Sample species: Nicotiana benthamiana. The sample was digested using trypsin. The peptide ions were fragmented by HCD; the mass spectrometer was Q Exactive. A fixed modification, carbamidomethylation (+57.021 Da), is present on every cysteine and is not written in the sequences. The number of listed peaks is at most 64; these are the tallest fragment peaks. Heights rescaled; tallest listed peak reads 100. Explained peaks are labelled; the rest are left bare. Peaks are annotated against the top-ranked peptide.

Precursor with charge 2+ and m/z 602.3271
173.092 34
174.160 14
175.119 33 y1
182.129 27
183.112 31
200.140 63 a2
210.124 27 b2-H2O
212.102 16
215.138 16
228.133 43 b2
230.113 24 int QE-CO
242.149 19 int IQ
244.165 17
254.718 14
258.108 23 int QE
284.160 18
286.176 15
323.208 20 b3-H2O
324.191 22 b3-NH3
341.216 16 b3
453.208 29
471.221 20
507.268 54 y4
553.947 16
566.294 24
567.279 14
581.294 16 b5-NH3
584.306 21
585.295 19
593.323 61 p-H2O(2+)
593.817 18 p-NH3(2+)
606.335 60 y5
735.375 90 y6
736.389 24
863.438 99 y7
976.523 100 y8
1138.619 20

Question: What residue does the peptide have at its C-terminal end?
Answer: Arginine, written R.

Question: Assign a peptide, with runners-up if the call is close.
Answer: QVIQEVFANR (0.99)

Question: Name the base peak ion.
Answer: m/z 976.523 is assigned as y8, that is, the last 8 residues (IQEVFANR), charge 1+.